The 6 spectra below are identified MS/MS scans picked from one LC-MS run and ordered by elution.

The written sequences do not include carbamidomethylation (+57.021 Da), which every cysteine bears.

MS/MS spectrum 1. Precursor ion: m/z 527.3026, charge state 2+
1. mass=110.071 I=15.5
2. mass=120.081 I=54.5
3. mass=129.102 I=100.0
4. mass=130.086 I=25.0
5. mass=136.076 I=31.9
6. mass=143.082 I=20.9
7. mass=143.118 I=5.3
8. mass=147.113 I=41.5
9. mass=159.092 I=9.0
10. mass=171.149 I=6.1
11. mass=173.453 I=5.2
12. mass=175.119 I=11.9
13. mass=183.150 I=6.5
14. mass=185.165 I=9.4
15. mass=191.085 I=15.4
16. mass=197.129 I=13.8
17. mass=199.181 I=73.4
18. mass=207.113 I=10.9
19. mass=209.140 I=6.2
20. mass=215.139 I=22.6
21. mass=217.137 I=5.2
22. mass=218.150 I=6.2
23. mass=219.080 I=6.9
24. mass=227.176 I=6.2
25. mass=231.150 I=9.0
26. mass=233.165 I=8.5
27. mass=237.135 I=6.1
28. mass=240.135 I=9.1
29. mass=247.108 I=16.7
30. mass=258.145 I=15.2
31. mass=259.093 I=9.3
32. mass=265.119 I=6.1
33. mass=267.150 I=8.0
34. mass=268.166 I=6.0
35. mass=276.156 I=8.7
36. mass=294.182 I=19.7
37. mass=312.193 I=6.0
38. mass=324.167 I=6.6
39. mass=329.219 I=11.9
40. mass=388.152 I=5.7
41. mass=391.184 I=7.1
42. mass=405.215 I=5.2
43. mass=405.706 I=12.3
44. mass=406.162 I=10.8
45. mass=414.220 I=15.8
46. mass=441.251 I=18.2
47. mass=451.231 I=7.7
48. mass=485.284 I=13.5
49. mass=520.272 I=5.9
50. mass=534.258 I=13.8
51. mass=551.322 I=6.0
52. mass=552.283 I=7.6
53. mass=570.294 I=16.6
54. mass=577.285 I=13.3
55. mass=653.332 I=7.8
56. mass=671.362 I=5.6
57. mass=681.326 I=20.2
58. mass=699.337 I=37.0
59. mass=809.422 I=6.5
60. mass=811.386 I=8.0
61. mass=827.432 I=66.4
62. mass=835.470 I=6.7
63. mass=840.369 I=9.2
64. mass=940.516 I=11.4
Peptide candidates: {"LIKEEFFK": "99%"}
Modified residues: none; Intensity explained: 60%; Cleavages seen: 7 of 7; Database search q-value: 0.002; Precursor neutral mass: 1052.591 Da
Matched peaks:
120.081 → imm F
129.102 → y1-H2O
130.086 → y1-NH3
147.113 → y1
199.181 → a2
227.176 → b2
240.135 → internal KE-H2O
258.145 → internal KE
259.093 → internal EE
294.182 → y2
388.152 → internal EEF-H2O
405.215 → y6-H2O²⁺
405.706 → y6-NH3²⁺
406.162 → internal EEF
414.220 → y6²⁺
441.251 → y3
534.258 → internal KEEF
552.283 → y4-H2O
570.294 → y4
681.326 → y5-H2O
699.337 → y5
809.422 → y6-H2O
827.432 → y6
940.516 → y7

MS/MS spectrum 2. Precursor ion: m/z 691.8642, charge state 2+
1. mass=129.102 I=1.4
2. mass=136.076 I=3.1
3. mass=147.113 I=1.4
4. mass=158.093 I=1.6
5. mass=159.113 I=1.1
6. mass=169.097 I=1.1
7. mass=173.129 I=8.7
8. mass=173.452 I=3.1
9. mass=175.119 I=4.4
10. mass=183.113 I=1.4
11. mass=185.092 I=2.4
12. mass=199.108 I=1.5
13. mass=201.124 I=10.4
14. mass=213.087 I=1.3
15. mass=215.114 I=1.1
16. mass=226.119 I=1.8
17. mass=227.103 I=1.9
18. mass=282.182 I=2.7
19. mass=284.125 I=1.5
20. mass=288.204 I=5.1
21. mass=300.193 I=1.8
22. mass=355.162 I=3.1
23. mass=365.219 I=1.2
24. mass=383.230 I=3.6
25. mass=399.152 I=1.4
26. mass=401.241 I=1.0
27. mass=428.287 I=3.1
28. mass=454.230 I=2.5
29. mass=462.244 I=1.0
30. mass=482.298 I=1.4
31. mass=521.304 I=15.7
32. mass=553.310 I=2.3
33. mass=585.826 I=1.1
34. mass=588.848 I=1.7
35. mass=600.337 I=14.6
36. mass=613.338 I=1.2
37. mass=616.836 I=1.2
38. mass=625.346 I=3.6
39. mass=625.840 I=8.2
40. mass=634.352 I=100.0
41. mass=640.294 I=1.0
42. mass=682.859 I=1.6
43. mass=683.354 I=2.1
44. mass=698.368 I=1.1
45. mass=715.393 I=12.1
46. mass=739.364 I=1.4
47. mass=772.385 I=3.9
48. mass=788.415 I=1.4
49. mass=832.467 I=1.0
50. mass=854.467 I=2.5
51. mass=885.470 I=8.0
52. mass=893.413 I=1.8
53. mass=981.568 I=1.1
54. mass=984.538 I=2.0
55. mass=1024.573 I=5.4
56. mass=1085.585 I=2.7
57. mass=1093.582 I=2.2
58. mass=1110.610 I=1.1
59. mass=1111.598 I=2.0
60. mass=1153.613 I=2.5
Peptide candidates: {"DPEGLRPLCLGR": "99%"}
Modified residues: only the fixed ones; Intensity explained: 62%; Cleavages seen: 6 of 11; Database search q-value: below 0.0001; Precursor neutral mass: 1381.714 Da
Matched peaks:
158.093 → y1-NH3
175.119 → y1
185.092 → a2
199.108 → internal PE-CO
213.087 → b2
215.114 → y2-NH3
227.103 → internal PE
284.125 → internal PEG
399.152 → b4
521.304 → y9²⁺
553.310 → internal PEGLR
585.826 → y10²⁺
625.346 → y11-H2O²⁺
625.840 → y11-NH3²⁺
634.352 → y11²⁺
682.859 → parent-H2O²⁺
683.354 → parent-NH3²⁺
698.368 → y6-NH3
715.393 → y6
854.467 → y7-NH3
1024.573 → y9-NH3
1153.613 → y10-NH3

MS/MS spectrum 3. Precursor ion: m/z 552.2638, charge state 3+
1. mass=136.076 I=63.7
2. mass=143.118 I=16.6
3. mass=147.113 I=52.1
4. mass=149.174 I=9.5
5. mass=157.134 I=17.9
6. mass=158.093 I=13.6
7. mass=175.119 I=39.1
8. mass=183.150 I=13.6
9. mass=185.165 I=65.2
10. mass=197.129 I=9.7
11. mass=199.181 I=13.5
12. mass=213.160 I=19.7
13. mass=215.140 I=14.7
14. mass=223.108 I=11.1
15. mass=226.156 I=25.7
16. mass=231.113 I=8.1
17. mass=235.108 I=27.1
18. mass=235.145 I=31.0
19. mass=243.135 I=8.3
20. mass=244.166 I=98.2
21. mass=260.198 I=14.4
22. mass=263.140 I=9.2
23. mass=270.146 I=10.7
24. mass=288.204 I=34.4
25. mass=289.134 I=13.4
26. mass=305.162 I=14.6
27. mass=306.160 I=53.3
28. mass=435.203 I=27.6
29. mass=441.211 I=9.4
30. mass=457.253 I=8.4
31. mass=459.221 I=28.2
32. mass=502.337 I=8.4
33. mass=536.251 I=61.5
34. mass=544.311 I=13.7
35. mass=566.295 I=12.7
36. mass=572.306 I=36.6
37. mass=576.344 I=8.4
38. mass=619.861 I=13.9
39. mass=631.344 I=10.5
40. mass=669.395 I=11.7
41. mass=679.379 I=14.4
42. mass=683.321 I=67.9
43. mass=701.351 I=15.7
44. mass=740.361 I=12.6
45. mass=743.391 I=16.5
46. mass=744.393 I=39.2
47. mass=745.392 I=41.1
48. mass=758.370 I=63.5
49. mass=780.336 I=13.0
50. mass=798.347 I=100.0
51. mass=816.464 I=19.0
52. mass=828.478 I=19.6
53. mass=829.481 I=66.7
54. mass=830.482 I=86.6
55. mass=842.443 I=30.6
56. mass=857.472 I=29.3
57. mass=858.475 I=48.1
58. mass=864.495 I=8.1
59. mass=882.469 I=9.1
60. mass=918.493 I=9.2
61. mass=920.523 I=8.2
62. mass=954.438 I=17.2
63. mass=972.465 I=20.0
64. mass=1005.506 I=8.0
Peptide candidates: {"KGSGELEGVDFTEMR": "99%"}
Modified residues: none; Intensity explained: 35%; Cleavages seen: 10 of 14; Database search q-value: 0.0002; Precursor neutral mass: 1653.770 Da
Matched peaks:
158.093 → y1-NH3
175.119 → y1
289.134 → y2-NH3
306.160 → y2
435.203 → y3
441.211 → b5-H2O
459.221 → b5
536.251 → y4
544.311 → a6
572.306 → b6
683.321 → y5
701.351 → b7
740.361 → b8-H2O
758.370 → b8
780.336 → y6-H2O
798.347 → y6
954.438 → y8
972.465 → b10

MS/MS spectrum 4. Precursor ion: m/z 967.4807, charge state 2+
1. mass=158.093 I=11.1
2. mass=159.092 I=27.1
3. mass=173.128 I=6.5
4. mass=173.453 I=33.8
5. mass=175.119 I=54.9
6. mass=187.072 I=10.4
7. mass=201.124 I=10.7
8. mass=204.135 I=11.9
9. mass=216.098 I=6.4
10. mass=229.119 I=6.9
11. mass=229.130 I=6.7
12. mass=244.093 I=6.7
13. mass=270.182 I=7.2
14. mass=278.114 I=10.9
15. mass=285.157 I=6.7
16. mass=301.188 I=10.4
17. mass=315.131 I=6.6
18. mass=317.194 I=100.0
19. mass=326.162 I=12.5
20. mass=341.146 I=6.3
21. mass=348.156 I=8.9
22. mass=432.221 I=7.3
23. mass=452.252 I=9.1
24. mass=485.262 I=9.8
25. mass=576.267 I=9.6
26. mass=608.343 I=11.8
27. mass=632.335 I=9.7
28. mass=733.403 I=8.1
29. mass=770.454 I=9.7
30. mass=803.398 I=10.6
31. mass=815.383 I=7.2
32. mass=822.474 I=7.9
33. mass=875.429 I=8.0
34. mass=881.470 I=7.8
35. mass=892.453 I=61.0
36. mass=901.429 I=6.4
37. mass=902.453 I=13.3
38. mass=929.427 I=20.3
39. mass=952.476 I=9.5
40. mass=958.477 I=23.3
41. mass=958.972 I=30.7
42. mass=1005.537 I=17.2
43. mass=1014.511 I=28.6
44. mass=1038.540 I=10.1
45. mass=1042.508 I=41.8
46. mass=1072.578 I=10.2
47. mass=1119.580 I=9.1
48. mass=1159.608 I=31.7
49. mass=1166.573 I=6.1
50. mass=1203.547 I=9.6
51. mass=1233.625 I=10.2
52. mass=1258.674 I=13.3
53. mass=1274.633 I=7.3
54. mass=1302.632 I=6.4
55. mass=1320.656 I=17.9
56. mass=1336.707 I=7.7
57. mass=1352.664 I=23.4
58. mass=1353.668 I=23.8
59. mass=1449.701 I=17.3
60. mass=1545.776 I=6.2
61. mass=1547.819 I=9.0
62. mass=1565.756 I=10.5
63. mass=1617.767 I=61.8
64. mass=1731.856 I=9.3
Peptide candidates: {"AAWRESNNLPYSLDAAR": "99%"}
Modified residues: none; Intensity explained: 64%; Cleavages seen: 11 of 16; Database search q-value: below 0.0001; Precursor neutral mass: 1932.947 Da
Matched peaks:
158.093 → y1-NH3
159.092 → imm W
173.128 → internal SL-CO
175.119 → y1
187.072 → internal DA
201.124 → internal SL
229.119 → internal LD
229.130 → y2-NH3
317.194 → y3
348.156 → internal PYS
432.221 → y4
485.262 → b4
576.267 → internal PYSLD
632.335 → y6
803.398 → y14²⁺
815.383 → b7
875.429 → y8-NH3
892.453 → y8
901.429 → a8
929.427 → b8
958.477 → parent-H2O²⁺
958.972 → parent-NH3²⁺
1005.537 → y9
1014.511 → a9
1042.508 → b9
1119.580 → y10
1233.625 → y11
1274.633 → a11
1302.632 → b11
1320.656 → y12
1449.701 → y13
1617.767 → b14

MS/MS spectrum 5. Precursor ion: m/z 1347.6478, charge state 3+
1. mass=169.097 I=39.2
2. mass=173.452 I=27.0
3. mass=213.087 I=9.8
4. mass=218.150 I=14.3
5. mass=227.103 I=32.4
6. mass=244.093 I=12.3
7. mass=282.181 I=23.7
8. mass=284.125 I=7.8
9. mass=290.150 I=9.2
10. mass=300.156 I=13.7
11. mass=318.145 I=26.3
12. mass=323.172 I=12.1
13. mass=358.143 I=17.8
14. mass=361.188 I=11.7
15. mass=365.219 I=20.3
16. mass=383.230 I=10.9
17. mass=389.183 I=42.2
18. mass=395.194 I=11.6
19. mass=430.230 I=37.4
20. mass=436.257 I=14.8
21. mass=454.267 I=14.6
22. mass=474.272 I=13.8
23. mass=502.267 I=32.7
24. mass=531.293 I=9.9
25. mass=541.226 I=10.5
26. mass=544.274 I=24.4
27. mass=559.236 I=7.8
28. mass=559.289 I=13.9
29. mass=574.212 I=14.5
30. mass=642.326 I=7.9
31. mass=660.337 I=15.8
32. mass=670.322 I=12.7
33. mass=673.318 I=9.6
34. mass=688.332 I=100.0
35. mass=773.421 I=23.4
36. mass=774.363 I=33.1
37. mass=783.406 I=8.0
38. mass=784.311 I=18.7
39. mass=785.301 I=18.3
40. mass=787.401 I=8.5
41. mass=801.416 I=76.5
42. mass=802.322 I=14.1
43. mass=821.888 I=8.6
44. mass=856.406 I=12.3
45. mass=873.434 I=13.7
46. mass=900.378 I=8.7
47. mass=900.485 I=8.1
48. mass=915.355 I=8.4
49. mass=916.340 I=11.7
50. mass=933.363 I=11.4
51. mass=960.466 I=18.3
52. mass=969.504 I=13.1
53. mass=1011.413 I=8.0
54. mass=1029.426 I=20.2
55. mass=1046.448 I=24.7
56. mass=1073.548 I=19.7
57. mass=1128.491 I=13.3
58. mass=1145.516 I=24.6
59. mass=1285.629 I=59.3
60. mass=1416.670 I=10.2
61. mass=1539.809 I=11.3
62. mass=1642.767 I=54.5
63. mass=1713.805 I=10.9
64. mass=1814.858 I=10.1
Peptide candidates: {"EVSNENEMLVPGYALGEIPAITAPEMPDLSVTENPDAK": "90%"}
Modified residues: none; Intensity explained: 65%; Cleavages seen: 18 of 37; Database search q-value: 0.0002; Precursor neutral mass: 4039.922 Da
Matched peaks:
169.097 → internal PA
213.087 → internal PD
218.150 → y2
227.103 → internal PE
244.093 → internal NE
282.181 → internal IPA
284.125 → internal PDA
300.156 → internal LGE
318.145 → internal PGY
358.143 → internal PEM
383.230 → internal PAIT
389.183 → internal PGYA
430.230 → y4
454.267 → internal PAITA
502.267 → internal PGYAL
541.226 → b5-H2O
544.274 → y5
559.236 → b5
559.289 → internal PGYALG
673.318 → y6
774.363 → y7
784.311 → b7-H2O
785.301 → b7-NH3
802.322 → b7
821.888 → y15²⁺
856.406 → y8-NH3
873.434 → y8
915.355 → b8-H2O
916.340 → b8-NH3
933.363 → b8
960.466 → y9
1029.426 → b9-NH3
1046.448 → b9
1073.548 → y10
1128.491 → b10-NH3
1145.516 → b10
1285.629 → y12
1416.670 → y13
1642.767 → y15
1713.805 → y16
1814.858 → y17

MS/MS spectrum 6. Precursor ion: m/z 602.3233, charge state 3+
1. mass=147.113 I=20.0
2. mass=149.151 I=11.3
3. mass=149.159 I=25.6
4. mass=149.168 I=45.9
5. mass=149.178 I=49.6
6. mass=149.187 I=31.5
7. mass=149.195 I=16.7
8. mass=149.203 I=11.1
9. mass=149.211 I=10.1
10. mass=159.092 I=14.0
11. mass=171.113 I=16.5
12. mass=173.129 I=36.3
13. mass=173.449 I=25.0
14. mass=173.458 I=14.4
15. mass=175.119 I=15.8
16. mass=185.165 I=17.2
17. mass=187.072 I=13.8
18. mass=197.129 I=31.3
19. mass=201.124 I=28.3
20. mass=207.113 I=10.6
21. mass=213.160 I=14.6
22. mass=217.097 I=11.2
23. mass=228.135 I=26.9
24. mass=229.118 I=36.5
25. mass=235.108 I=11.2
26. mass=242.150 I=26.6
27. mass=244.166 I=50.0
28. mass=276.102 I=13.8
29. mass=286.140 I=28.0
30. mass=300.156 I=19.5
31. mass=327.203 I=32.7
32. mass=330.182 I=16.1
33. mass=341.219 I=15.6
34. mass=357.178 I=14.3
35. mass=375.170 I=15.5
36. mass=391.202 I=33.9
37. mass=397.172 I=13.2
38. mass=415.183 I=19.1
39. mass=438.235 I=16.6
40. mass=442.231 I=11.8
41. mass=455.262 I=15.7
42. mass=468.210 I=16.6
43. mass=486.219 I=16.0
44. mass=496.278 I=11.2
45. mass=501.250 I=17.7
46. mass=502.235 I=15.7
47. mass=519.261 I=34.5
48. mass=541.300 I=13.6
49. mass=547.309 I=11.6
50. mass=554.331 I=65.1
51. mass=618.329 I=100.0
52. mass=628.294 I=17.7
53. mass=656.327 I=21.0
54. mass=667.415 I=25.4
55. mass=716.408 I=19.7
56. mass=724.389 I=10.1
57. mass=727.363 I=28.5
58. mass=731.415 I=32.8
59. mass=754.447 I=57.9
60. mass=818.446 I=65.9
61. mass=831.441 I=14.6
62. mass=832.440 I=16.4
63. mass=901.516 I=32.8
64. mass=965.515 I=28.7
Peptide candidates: {"AAVEGLDALFSIVQM[Oxidation]PK": "99%"}
Modified residues: oxidation on M15; Intensity explained: 53%; Cleavages seen: 12 of 16; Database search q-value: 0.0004; Precursor neutral mass: 1803.948 Da
Matched peaks:
147.113 → y1
242.150 → b3
244.166 → y2
286.140 → internal VEG
300.156 → internal AVE
327.203 → y3-CH4SO
341.219 → internal IVQ
357.178 → internal AVEG
375.170 → internal VQM[Oxidation]
391.202 → y3
415.183 → internal EGLD
455.262 → y4-CH4SO
501.250 → y4-H2O
502.235 → y4-NH3
519.261 → y4
541.300 → b6
554.331 → y5-CH4SO
618.329 → y5
656.327 → b7
667.415 → y6-CH4SO
727.363 → b8
731.415 → y6
754.447 → y7-CH4SO
818.446 → y7
901.516 → y8-CH4SO
965.515 → y8

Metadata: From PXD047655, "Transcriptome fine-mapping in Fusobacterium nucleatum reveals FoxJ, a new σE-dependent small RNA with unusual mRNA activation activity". Origin (species): Fusobacterium nucleatum subsp. nucleatum ATCC 23726. The study maps transcript 5' and 3' ends in Fusobacterium nucleatum and characterises FoxJ, a sigma E-dependent small RNA. Proteomics compared cells overexpressing FoxJ from a plasmid with empty-plasmid controls, by analysis of an excised SDS gel band and by label-free total proteome analysis. Conditions of this sample: strain: ATCC 23726; material: cells; genome: NZ_CP028109.1. Protein cleavage by trypsin. How were the spectra acquired? On Orbitrap Fusion, using HCD.